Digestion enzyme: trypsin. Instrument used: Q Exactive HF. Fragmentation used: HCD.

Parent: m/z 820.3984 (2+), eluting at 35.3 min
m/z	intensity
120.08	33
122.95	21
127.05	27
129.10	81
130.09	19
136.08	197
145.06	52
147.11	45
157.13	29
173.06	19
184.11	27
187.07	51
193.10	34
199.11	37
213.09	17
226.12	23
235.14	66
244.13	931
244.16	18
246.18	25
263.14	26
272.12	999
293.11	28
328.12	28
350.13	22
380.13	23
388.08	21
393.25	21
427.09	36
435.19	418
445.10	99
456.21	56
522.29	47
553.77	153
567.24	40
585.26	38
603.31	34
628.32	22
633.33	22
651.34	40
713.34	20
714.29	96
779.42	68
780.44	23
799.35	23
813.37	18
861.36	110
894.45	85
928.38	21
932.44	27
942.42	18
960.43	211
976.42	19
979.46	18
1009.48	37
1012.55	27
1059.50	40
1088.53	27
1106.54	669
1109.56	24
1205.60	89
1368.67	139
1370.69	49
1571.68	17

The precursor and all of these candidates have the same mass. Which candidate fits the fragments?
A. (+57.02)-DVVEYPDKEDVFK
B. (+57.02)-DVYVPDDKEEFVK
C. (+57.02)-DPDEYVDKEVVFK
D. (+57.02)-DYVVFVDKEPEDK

Chosen: B ((+57.02)-DVYVPDDKEEFVK).

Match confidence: highly likely
Peak assignments: 120.08 [Imm-F], 129.10 [y1-H2O], 130.09 [y1-NH3], 136.08 [Imm-Y], 145.06 [a1], 147.11 [y1], 173.06 [b1], 213.09 [int. PD], 235.14 [int. VY-CO], 244.13 [a2], 246.18 [y2], 263.14 [int. VY], 272.12 [b2], 328.12 [int. PDD], 393.25 [y3], 435.19 [b3], 456.21 [int. PDDK], 522.29 [y4], 553.77 [y9++], 585.26 [int. PDDKE], 603.31 [y10++], 633.33 [y5-H2O], 651.34 [y5], 714.29 [int. PDDKEE], 779.42 [y6], 861.36 [b7], 894.45 [y7], 1009.48 [y8], 1088.53 [y9-H2O], 1106.54 [y9], 1205.60 [y10], 1368.67 [y11]